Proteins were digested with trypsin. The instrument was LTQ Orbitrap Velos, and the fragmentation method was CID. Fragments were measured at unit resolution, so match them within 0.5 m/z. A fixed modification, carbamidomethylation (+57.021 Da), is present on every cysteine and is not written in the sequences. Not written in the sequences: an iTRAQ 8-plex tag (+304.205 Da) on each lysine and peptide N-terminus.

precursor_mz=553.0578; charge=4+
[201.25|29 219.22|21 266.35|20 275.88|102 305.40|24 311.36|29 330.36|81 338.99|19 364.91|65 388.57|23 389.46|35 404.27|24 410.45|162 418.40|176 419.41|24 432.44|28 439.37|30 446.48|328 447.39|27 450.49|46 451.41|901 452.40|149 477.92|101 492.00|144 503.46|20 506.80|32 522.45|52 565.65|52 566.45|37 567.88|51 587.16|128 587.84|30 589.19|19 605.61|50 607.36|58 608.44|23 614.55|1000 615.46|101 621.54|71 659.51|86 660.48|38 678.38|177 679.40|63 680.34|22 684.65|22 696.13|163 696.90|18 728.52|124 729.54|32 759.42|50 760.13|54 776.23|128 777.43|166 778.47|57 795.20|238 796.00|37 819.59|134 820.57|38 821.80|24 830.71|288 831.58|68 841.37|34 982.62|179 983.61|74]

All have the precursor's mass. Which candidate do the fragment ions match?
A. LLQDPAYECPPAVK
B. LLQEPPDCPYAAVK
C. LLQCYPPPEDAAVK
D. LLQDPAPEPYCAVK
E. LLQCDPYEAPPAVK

Chosen: C (LLQCYPPPEDAAVK). Matches among the b and y ions: 7 for A, 9 for B, 13 for C, 7 for D and 9 for E.

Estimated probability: 99%
Ions assigned: 275.88 y2^2 | 311.36 y3^2 | 330.36 b3^2 | 410.45 b4^2 | 418.40 b1 | 419.41 b1 13C | 451.41 y1 | 452.40 y1 13C | 492.00 b5^2 | 503.46 a2 | 614.55 y9^2 | 621.54 y3 | 659.51 b3 | 660.48 b3 13C | 696.13 y10^2 | 759.42 b10^2 | 776.23 y11^2 | 795.20 b11^2 | 819.59 b4 | 820.57 b4 13C | 830.71 b12^2 | 982.62 b5 | 983.61 b5 13C